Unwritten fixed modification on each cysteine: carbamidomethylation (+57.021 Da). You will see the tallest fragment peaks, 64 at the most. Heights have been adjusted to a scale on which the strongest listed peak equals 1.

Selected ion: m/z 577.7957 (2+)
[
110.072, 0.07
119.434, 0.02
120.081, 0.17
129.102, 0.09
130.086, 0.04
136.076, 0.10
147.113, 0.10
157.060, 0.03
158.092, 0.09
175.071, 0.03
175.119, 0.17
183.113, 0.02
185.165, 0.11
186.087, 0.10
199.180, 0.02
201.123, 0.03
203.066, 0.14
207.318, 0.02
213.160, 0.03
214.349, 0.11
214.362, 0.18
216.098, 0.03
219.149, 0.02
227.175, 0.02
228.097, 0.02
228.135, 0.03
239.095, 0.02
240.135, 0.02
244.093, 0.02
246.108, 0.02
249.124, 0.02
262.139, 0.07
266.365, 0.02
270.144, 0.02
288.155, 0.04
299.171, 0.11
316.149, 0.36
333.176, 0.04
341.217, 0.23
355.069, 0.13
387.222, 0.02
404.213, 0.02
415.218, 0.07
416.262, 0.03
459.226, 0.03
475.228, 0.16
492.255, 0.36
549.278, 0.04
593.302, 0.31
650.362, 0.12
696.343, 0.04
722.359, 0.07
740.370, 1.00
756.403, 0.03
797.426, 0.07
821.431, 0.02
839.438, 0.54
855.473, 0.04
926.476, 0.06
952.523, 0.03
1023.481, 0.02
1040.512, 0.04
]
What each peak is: 175.12 = y1, 492.26 = y4, 593.30 = y5, 740.37 = y6, 839.44 = y7, 952.52 = y8, 203.07 = b2, 316.15 = b3, 415.22 = b4, 158.09 = y1-NH3, 475.23 = y4-NH3, 722.36 = y6-H2O, 821.43 = y7-H2O, 175.07 = a2, 288.16 = a3, 387.22 = a4, 185.17 = internal IV-CO, 213.16 = internal IV, 249.12 = internal FT, 120.08 = imm F, 136.08 = imm Y
Rank 1: SDIVFTPGYR (0.99)
PTMs: none
Elemental formula: C53H79N13O16
Theoretical neutral mass: 1153.5768 Da
Precursor error: +0.1 ppm
Share of listed intensity explained: 63%
Neutral mass: 1153.577 Da
Order taken from the database: S1-D2, P7-Y9

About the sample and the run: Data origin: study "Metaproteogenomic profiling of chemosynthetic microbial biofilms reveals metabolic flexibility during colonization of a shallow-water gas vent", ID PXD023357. Recorded for this sample: organism: microbial mat metagenome (Epsilon- and Gammaproteobacteria); material: filamentous microbial biofilm; setting: shallow-water marine gas vent, about 3 m depth; extract: total protein, Laemmli buffer and urea, in-gel trypsin digest; method: label-free nanoLC-MS/MS, C18, Q Exactive HF, data-dependent acquisition. Cleavage enzyme: trypsin.